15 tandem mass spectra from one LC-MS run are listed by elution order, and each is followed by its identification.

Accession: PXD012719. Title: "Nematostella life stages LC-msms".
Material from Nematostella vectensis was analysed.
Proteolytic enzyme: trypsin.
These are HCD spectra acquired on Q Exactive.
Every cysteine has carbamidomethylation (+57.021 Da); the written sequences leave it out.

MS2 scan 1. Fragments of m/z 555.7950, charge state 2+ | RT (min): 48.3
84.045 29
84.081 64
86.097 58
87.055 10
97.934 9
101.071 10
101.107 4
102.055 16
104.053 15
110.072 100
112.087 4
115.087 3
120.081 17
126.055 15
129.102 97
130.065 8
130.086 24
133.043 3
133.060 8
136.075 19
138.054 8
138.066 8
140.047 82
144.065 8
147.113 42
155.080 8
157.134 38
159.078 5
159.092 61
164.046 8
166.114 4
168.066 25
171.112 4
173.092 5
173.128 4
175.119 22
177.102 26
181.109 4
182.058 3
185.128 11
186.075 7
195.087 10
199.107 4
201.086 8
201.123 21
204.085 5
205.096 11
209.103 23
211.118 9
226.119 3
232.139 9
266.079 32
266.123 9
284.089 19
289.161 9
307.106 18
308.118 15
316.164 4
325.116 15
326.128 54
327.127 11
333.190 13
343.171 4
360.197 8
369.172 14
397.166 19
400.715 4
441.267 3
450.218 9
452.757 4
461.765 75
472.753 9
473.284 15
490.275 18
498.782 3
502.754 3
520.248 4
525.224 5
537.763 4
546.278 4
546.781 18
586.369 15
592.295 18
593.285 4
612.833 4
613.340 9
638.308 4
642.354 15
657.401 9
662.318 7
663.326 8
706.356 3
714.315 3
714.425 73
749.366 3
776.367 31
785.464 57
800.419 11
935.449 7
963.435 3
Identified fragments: 86.097 imm. L/I; 104.053 imm. M; 110.072 imm. H; 112.087 imm. R-NH3; 175.119 y1; 232.139 y2; 266.123 internal-GHA; 289.161 y3; 308.118 b3-H2O; 326.128 b3; 343.171 y4-NH3; 360.197 y4; 369.172 a4; 397.166 b4; 461.765 y10++; 473.284 y5; 490.275 y11++; 525.224 b6; 586.369 y6; 638.308 b7; 657.401 y7; 714.425 y8; 785.464 y9
Call: MGHAGAIIAGGR
Match probability: 99%
Error: -0.9 ppm
Backbone bonds with an ion: 11 of 11
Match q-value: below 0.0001
Source protein: Succinate--CoA ligase [ADP/GDP-forming] subunit alpha, mitochondrial (NEMVEDRAFT_v1g246109, A7SLY9)

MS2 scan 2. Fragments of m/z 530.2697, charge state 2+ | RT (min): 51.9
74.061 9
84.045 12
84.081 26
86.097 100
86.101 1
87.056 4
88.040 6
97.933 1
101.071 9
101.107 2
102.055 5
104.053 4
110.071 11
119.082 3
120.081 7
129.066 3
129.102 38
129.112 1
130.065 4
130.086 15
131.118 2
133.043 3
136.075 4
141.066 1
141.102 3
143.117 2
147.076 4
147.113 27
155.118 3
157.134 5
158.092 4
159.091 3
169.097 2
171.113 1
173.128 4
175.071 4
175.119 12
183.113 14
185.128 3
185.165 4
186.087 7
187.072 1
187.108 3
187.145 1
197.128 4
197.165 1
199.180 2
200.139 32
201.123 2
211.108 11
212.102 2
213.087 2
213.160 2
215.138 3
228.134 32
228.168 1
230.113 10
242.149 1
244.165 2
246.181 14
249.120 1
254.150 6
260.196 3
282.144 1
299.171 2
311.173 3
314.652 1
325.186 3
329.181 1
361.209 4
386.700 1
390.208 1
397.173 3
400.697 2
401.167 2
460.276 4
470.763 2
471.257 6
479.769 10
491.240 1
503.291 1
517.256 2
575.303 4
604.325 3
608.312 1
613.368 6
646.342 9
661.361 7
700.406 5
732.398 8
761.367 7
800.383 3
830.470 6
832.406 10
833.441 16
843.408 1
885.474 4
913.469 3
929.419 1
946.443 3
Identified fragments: 84.081 imm. K-NH3; 86.097 imm. L/I; 87.056 imm. N; 88.040 imm. D; 101.107 imm. K; 129.102 y1-H2O; 130.086 y1-NH3; 147.113 y1; 158.092 internal-NA-CO; 186.087 internal-NA; 187.072 internal-AD; 200.139 a2; 211.108 b2-NH3; 228.134 b2; 228.168 y2-H2O; 246.181 y2; 282.144 b3-NH3; 299.171 b3; 361.209 y3; 397.173 b4-NH3; 401.167 internal-DADV; 460.276 y4; 575.303 y5; 646.342 y6; 761.367 y7; 832.406 y8; 929.419 y9-NH3; 946.443 y9
Call: LNADADVDVK
Match probability: 99%
Error: +0.4 ppm
Backbone bonds with an ion: 9 of 9
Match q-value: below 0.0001
Source protein: Phosphatase PP2A regulatory subunit A/Splicing factor 3B subunit 1-like HEAT repeat domain-containing protein (NEMVEDRAFT_v1g237453, A7SRI7)
Probable co-eluting peptide: NLTAGTLSQR, 2+, precursor 530.79. Ions: 175.119 y1; 329.181 b3; 390.208 y3; 503.291 y4; 661.361 y6; 732.398 y7

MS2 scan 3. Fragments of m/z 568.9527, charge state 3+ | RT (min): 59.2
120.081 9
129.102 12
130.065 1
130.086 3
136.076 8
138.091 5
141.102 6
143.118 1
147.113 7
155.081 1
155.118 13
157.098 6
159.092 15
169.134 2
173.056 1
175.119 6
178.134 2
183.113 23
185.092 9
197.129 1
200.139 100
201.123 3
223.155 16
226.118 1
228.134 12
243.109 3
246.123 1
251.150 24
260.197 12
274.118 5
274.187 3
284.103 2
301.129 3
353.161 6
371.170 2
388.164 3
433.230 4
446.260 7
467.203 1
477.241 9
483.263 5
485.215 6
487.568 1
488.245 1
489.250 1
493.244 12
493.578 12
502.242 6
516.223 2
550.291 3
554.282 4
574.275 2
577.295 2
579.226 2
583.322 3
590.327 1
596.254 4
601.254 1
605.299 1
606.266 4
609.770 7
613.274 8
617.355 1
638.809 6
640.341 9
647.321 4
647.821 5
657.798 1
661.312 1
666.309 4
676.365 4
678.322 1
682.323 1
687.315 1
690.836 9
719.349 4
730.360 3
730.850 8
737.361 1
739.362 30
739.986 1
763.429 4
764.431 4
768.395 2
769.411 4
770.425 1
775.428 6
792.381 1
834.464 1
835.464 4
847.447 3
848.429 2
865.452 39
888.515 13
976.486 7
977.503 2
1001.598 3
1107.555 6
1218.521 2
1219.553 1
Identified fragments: 129.102 y1-H2O; 130.086 y1-NH3; 147.113 y1; 157.098 internal-PS-CO; 159.092 imm. W; 185.092 internal-PS; 200.139 a2; 226.118 internal-QP; 228.134 b2; 243.109 internal-NQ; 246.123 internal-SW-CO; 260.197 y2; 274.118 internal-SW; 301.129 internal-WN; 353.161 internal-PSW-H2O; 371.170 internal-PSW; 388.164 internal-SWN; 433.230 y8++; 446.260 y4; 485.215 internal-PSWN; 493.244 y13+++; 493.578 y13+++ M+1; 516.223 internal-SWNQ; 554.282 y10++; 583.322 y5; 606.266 internal-PQGHGE; 613.274 internal-PSWNQ; 638.809 y11-NH3++; 640.341 y6; 647.321 y11++; 647.821 y11++ M+1; 682.323 y12-NH3++; 690.836 y12++; 730.360 y13-H2O++; 730.850 y13-NH3++; 739.362 y13++; 768.395 y7; 847.447 y8-H2O; 848.429 y8-NH3; 865.452 y8; 976.486 y9-NH3; 1107.555 y10
Call: NLPSWNQPQGHGELK
Match probability: 99%
Error: -1.0 ppm
Backbone bonds with an ion: 11 of 14
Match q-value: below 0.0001
Source protein: Cysteine--tRNA ligase, cytoplasmic (NEMVEDRAFT_v1g159064, A7RID2)

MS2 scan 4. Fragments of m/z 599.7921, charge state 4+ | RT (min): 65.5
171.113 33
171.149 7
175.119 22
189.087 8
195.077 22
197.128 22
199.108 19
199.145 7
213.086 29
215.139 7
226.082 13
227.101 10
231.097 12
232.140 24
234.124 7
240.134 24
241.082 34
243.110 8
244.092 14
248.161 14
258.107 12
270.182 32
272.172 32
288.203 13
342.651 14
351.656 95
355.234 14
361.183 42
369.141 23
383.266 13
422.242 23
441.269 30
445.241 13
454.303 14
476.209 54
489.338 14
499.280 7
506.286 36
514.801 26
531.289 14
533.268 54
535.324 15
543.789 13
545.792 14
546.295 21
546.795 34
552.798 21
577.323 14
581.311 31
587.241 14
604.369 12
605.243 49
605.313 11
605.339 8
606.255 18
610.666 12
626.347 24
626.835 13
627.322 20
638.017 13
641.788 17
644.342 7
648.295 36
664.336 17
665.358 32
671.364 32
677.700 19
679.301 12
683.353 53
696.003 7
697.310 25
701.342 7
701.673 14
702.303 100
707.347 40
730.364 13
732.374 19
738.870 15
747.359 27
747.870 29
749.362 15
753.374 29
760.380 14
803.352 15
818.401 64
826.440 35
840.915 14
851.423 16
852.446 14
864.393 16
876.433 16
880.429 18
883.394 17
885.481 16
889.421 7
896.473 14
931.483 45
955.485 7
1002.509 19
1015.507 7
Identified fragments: 175.119 y1; 215.139 a2; 272.172 y2; 506.286 y4; 577.323 y5; 641.788 y12++; 880.429 y8; 1015.507 b9
Call: EIEKAEIAMVDTGESSEAPHPR
Match probability: 90%
Error: +2.8 ppm
Backbone bonds with an ion: 7 of 21
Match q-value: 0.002
Source protein: V-type proton ATPase subunit a (NEMVEDRAFT_v1g234753, A7S1B9)

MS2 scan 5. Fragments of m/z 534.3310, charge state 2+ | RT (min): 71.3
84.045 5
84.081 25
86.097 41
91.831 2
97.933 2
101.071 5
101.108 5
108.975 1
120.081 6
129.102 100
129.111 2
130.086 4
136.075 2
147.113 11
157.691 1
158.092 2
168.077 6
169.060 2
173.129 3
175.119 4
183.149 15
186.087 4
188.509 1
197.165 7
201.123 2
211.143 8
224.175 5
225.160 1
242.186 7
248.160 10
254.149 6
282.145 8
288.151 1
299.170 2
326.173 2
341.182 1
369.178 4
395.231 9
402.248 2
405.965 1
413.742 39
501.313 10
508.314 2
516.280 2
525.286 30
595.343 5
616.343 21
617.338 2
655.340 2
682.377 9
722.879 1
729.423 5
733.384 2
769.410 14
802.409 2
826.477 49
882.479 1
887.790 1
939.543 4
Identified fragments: 84.081 imm. K-NH3; 86.097 imm. L/I; 101.108 a1; 158.092 y1-NH3; 175.119 y1; 224.175 b2-H2O; 225.160 b2-NH3; 242.186 b2; 326.173 internal-PID; 402.248 y3; 413.742 y7++; 501.313 y4; 616.343 y5; 729.423 y6; 826.477 y7
Call: KLPIDVLNR
Match probability: 99%
Error: -2.3 ppm
Backbone bonds with an ion: 6 of 8
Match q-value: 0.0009
Source protein: Vitellogenin (NEMVEDRAFT_v1g205229, A7S177)

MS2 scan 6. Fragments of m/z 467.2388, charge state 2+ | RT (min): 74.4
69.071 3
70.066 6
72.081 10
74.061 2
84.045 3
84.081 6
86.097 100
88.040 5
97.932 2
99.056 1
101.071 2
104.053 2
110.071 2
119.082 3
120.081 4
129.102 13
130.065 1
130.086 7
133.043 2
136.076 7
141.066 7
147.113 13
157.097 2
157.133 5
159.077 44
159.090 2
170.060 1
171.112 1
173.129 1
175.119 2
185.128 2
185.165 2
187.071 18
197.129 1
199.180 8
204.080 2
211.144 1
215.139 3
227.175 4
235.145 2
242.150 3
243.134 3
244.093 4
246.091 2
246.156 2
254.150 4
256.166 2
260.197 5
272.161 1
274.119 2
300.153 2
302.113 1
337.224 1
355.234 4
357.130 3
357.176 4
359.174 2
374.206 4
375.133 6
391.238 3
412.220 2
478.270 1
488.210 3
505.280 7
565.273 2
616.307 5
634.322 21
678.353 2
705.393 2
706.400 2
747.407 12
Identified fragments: 84.045 imm. E-H2O; 84.081 imm. K-NH3; 86.097 imm. L/I; 88.040 a1; 104.053 imm. M; 129.102 y1-H2O; 130.086 y1-NH3; 147.113 y1; 157.133 internal-AI-CO; 159.077 a2; 185.128 internal-AI; 187.071 b2; 215.139 internal-IE-CO; 243.134 internal-IE; 244.093 internal-EN; 246.091 internal-NM; 260.197 y2; 272.161 a3; 300.153 b3; 357.176 internal-IEN; 359.174 internal-NMI; 374.206 y6++; 375.133 internal-ENM; 391.238 y3; 505.280 y4; 616.307 y5-H2O; 634.322 y5; 747.407 y6
Call: DAIENMIK
Match probability: 99%
Error: -0.7 ppm
Backbone bonds with an ion: 6 of 7
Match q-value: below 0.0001
Source protein: Stress-70 protein, mitochondrial (NEMVEDRAFT_v1g86017, A7RLN7)

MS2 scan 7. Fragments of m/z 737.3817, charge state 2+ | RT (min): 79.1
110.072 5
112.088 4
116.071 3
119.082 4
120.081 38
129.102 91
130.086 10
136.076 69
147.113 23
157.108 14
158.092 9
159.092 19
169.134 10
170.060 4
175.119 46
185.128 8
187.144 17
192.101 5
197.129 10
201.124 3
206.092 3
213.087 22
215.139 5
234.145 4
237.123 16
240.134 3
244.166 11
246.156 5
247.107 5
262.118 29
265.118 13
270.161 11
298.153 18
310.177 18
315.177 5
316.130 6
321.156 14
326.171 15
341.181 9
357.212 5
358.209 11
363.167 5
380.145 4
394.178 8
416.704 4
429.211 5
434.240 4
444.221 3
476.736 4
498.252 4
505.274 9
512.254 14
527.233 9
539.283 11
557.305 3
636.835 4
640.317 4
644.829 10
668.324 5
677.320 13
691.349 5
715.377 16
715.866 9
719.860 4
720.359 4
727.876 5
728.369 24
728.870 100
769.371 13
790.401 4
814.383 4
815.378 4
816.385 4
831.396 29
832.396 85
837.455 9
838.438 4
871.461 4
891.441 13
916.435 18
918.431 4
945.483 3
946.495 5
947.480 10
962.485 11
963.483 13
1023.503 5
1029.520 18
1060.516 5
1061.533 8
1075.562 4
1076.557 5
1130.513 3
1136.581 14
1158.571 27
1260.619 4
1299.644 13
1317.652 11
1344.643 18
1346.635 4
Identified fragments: 112.088 imm. R-NH3; 120.081 imm. F; 136.076 imm. Y; 157.108 y1-H2O; 158.092 y1-NH3; 175.119 y1; 321.156 y2-NH3; 434.240 y3-NH3; 476.736 b8++; 505.274 y4-NH3; 512.254 b9++; 691.349 b6; 728.369 prec-H2O++; 728.870 prec-NH3++; 1023.503 b9; 1136.581 b10; 1260.619 y10; 1299.644 b11; 1317.652 y11
Call: RGYTNVFNALYR
Match probability: 99%
Error: -2.4 ppm
Backbone bonds with an ion: 7 of 11
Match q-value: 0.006
Source protein: Mitochondrial 2-oxoglutarate/malate carrier protein (NEMVEDRAFT_v1g239058, A7RL59)

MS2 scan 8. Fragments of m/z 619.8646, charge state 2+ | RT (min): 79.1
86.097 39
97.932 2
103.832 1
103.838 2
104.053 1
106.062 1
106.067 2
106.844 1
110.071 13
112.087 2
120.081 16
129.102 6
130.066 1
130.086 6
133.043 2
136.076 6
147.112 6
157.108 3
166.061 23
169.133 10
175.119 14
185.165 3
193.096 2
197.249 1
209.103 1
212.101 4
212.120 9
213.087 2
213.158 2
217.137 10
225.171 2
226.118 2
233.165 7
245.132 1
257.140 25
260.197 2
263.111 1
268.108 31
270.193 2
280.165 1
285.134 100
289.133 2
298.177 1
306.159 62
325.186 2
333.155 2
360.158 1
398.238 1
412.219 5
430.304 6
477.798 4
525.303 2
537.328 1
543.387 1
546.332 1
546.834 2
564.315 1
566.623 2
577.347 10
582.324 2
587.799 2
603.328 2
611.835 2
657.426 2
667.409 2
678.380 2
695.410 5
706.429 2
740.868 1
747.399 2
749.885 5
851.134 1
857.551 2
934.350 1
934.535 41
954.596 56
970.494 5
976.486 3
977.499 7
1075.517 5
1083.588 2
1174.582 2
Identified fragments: 86.097 imm. L/I; 110.071 imm. H; 120.081 imm. F; 129.102 y1-H2O; 130.086 y1-NH3; 147.112 y1; 257.140 a2; 260.197 y2; 280.165 internal-PTV-H2O; 285.134 b2; 298.177 internal-PTV; 398.238 internal-NLGI; 412.219 internal-PTVN; 430.304 y4; 477.798 y9++; 525.303 internal-PTVNL; 537.328 y10-H2O++; 543.387 y5; 546.332 y10++; 582.324 internal-PTVNLG; 657.426 y6; 857.551 y8; 954.596 y9
Call: FHPTVNLGILK
Match probability: 99%
Error: -2.9 ppm
Backbone bonds with an ion: 8 of 10
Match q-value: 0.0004
Source protein: Glutamate dehydrogenase (NEMVEDRAFT_v1g227888, A7RFX2)

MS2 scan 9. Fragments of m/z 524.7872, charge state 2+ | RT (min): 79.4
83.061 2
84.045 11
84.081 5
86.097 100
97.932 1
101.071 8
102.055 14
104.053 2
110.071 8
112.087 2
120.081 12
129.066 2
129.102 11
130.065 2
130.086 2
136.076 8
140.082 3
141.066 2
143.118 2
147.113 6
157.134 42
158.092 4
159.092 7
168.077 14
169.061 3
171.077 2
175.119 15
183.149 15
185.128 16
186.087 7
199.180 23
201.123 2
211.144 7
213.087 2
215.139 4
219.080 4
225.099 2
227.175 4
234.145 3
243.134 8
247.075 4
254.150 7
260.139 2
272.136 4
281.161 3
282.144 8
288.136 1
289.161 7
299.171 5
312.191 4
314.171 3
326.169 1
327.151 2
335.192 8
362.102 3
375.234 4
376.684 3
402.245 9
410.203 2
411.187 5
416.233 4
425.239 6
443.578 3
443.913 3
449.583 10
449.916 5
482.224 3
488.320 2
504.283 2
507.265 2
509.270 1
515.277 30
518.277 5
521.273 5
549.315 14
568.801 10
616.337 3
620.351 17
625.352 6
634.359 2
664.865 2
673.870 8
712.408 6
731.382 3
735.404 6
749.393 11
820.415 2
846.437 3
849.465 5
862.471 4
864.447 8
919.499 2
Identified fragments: 84.045 imm. E-H2O; 84.081 imm. K-NH3; 86.097 imm. L/I; 102.055 imm. E; 129.102 y1-H2O; 130.086 y1-NH3; 147.113 y1; 157.134 a2; 159.092 imm. W; 185.128 b2; 234.145 y2; 314.171 b3; 335.192 y3; 521.273 y4; 634.359 y5; 735.404 y6; 846.437 y7-H2O; 864.447 y7
Call: ALETLWTSK
Match probability: 98%
Error: -0.2 ppm
Backbone bonds with an ion: 7 of 8
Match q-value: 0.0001
Source protein: Thymidylate kinase (NEMVEDRAFT_v1g243597, A7S8M7)
Probable co-eluting peptide: QGLEAFINR, 2+, precursor 524.28. Ions: 175.119 y1; 186.087 b2; 289.161 y2; 299.171 b3; 402.245 y3; 549.315 y4; 620.351 y5; 749.393 y6; 919.499 y8

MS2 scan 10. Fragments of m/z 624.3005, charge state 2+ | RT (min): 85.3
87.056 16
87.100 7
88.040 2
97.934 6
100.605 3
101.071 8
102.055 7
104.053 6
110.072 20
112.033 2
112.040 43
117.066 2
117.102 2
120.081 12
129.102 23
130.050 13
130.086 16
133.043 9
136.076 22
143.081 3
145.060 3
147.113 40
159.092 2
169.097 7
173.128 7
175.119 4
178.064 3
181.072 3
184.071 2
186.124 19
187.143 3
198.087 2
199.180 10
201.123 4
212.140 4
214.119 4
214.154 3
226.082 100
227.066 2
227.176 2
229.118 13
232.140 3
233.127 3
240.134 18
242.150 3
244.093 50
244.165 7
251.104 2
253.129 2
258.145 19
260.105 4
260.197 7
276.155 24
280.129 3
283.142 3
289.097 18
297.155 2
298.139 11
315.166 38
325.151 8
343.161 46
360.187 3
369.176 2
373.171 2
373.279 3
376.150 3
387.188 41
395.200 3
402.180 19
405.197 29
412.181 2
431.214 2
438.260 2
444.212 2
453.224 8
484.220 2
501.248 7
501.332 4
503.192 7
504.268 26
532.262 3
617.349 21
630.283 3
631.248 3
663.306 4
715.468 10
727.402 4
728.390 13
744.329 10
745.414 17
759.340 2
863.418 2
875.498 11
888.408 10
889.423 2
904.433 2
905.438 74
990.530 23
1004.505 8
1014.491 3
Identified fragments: 87.056 imm. N; 101.071 imm. Q; 102.055 a1; 129.102 y1-H2O; 130.050 b1; 130.086 y1-NH3; 133.043 imm. C(cam); 147.113 y1; 186.124 internal-NV-CO; 201.123 internal-VE-CO; 214.119 internal-NV; 214.154 internal-QL-CO; 226.082 b2-H2O; 227.066 b2-NH3; 229.118 internal-VE; 242.150 internal-QL; 244.093 b2; 258.145 y2-H2O; 260.105 internal-VC; 276.155 y2; 289.097 internal-CQ; 315.166 a3; 325.151 b3-H2O; 343.161 b3; 387.188 y3-H2O; 402.180 internal-CQL; 405.197 y3; 444.212 y7-H2O++; 453.224 y7++; 501.248 internal-VCQL; 503.192 b4; 504.268 y4; 617.349 y5; 631.248 b5; 727.402 y6-H2O; 728.390 y6-NH3; 744.329 b6; 745.414 y6; 888.408 y7-NH3; 905.438 y7; 1004.505 y8
Call: [+42.0106]-SNVCQLVEEK
Match probability: 99%
Error: +0.1 ppm
Backbone bonds with an ion: 9 of 9
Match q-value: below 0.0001
Source protein: BolA-like protein 2 (NEMVEDRAFT_v1g237640, A7T105)

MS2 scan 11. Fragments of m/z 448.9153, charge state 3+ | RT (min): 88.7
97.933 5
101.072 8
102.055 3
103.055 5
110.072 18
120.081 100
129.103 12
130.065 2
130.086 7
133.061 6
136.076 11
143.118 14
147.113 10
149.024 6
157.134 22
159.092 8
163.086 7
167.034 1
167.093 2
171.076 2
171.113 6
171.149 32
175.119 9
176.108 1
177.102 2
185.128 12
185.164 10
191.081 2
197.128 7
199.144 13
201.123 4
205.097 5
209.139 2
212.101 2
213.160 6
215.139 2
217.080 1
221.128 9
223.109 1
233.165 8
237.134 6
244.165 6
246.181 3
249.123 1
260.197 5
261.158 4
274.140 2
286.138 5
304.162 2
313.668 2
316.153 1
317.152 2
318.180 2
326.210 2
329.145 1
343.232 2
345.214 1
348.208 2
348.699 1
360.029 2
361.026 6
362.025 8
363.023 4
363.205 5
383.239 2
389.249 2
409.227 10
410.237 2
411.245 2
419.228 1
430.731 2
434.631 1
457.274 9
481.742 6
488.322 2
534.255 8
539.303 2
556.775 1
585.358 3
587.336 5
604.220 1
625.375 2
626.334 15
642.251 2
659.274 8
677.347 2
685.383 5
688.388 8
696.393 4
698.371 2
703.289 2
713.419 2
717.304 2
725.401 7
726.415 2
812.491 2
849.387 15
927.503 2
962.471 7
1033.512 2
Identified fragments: 110.072 imm. H; 129.103 y1-H2O; 130.086 y1-NH3; 136.076 imm. Y; 147.113 y1; 171.149 a2; 199.144 b2; 246.181 y2; 286.138 internal-LGD; 383.239 y3; 481.742 y8++; 677.347 y5; 849.387 y7; 962.471 y8; 1033.512 y9
Call: VVLALGDYMHVK
Match probability: 99%
Error: -2.3 ppm
Backbone bonds with an ion: 8 of 11
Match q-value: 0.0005
Source protein: RNA helicase (NEMVEDRAFT_v1g236625, A7RTJ5)

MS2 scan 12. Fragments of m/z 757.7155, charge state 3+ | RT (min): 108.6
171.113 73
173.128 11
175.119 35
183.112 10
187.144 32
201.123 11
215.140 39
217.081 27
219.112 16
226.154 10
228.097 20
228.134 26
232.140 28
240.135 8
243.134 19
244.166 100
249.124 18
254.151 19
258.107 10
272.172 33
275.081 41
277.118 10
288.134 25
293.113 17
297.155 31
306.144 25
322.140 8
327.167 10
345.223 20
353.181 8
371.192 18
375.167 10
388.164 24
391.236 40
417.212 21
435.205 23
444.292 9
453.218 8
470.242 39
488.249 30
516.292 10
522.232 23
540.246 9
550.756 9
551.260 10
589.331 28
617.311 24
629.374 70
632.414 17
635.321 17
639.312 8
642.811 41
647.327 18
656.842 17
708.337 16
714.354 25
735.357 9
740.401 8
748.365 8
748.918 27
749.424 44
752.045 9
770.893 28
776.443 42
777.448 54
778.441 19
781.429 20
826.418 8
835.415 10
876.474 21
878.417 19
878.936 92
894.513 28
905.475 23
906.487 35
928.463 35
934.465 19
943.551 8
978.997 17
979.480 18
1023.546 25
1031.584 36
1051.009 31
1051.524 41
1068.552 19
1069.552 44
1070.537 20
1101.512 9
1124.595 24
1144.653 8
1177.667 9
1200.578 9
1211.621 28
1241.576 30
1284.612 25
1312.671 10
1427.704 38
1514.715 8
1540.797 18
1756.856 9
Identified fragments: 171.113 b2; 226.154 y2-H2O; 228.134 b3; 244.166 y2; 297.155 b4-H2O; 391.236 y3; 632.414 y5; 656.842 y11++; 714.354 y12++; 752.045 prec-NH3+++; 770.893 y13++; 826.418 b9-H2O; 835.415 y14++; 876.474 y7; 878.936 y15++; 928.463 y16++; 978.997 y17++; 1023.546 y8; 1051.009 y19++; 1124.595 y9; 1211.621 y10; 1312.671 y11; 1427.704 y12; 1540.797 y13; 1756.856 y15
Call: GLGSTVSEIDTSTFEDKIFPK
Match probability: 99%
Error: -3.1 ppm
Backbone bonds with an ion: 16 of 20
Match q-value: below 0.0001
Source protein: Isochorismatase-like domain-containing protein (NEMVEDRAFT_v1g165649, A7S2I8)
Probable co-eluting peptide: IEDEKQIEDVYEFGQVLGR, 3+, precursor 756.38. Ions: 175.119 y1; 232.140 y2; 243.134 b2; 345.223 y3; 444.292 y4; 629.374 y6; 776.443 y7; 905.475 y8

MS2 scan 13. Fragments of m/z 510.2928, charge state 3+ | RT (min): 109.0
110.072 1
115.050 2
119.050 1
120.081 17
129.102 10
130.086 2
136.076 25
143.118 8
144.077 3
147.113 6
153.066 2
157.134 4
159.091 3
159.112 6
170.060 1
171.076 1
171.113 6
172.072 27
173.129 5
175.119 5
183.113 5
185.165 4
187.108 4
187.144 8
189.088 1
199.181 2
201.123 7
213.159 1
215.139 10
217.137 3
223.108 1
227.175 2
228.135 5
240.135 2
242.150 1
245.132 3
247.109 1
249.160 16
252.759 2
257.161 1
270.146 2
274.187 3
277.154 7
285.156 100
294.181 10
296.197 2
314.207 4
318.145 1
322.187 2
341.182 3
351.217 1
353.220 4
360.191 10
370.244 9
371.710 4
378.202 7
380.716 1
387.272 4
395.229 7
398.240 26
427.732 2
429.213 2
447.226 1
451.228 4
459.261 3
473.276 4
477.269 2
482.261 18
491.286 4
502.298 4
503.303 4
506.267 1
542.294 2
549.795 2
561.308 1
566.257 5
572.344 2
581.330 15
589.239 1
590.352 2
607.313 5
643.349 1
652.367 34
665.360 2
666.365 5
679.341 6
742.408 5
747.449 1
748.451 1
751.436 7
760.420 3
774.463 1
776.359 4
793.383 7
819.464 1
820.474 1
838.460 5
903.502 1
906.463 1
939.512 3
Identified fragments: 120.081 imm. F; 129.102 y1-H2O; 130.086 y1-NH3; 136.076 imm. Y; 147.113 y1; 249.160 a2; 277.154 b2; 294.181 y2; 296.197 internal-TLV-H2O; 314.207 internal-TLV; 360.191 b3-H2O; 378.202 b3; 395.229 y3; 473.276 b4-H2O; 477.269 internal-YTLV; 482.261 y4; 491.286 b4; 572.344 b5-H2O; 581.330 y5; 590.352 b5; 652.367 y6; 751.436 y7; 760.420 b7-H2O; 838.460 y8; 939.512 y9
Call: LYTLVTSVAVSTFK
Match probability: 99%
Error: +1.1 ppm
Backbone bonds with an ion: 12 of 13
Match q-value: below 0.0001
Source protein: Large ribosomal subunit protein eL31 (NEMVEDRAFT_v1g235042, A7S786)

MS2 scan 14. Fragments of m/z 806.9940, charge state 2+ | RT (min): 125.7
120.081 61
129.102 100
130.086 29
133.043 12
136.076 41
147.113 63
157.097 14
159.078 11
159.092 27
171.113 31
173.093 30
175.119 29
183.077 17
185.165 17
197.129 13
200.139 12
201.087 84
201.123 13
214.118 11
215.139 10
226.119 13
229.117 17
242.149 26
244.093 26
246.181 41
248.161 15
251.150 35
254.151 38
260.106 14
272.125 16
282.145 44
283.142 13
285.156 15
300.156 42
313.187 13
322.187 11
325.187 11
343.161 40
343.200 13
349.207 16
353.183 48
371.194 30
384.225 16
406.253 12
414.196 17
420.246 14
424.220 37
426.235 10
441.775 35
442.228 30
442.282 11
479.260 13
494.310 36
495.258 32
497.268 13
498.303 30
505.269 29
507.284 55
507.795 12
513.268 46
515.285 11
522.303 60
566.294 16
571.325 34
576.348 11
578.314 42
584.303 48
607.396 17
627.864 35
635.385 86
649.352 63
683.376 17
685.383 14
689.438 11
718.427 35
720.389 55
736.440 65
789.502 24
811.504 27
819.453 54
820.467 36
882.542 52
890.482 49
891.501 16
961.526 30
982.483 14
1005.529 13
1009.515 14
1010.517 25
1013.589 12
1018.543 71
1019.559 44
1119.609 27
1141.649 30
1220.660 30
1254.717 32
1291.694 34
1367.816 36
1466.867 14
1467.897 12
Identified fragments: 129.102 y1-H2O; 130.086 y1-NH3; 147.113 y1; 246.181 y2; 406.253 b7++; 441.775 b8++; 498.303 b4; 571.325 b10++; 627.864 b11++; 811.504 b7; 882.542 b8; 1013.589 b9; 1141.649 b10; 1254.717 b11; 1367.816 b12; 1466.867 b13
Call: RLLDTLVAMQLLVK
Match probability: 99%
Error: -0.7 ppm
Backbone bonds with an ion: 8 of 13
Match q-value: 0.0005

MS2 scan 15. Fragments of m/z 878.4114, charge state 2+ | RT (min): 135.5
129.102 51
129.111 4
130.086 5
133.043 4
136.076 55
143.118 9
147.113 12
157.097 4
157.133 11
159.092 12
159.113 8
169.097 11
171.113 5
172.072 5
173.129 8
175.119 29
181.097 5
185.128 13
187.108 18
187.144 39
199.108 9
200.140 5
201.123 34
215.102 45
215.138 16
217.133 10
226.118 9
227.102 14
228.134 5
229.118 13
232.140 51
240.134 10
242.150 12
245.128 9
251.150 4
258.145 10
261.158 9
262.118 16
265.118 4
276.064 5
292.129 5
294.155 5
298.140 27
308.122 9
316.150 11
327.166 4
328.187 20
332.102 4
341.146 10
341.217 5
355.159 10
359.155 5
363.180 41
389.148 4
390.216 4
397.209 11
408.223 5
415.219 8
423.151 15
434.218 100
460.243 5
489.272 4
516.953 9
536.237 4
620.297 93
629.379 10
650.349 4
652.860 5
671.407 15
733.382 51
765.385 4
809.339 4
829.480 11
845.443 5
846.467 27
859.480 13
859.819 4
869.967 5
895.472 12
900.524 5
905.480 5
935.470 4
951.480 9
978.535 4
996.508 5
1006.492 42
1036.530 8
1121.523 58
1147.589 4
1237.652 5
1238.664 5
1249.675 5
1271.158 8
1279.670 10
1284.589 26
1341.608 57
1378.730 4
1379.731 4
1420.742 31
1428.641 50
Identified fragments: 133.043 imm. C(cam); 136.076 imm. Y; 159.092 imm. W; 173.129 internal-LS-CO; 175.119 y1; 187.108 a2; 201.123 internal-LS; 215.102 b2; 229.118 internal-DL; 232.140 y2; 240.134 internal-LSG-H2O; 258.145 internal-LSG; 276.064 internal-DC; 298.140 internal-DLS-H2O; 308.122 internal-SGY; 316.150 internal-DLS; 328.187 b3; 363.180 y3; 389.148 internal-DCL; 397.209 b4-H2O; 415.219 b4; 423.151 internal-SGYD; 434.218 y4; 620.297 y5; 733.382 y6; 846.467 y7; 1006.492 y8; 1121.523 y9; 1284.589 y10; 1341.608 y11; 1428.641 y12
Call: VDLSGYDCLLWAMGR
Match probability: 99%
Error: -2.1 ppm
Backbone bonds with an ion: 13 of 14
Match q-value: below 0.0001
Source protein: Glutathione reductase (NEMVEDRAFT_v1g164144, A7RYC0)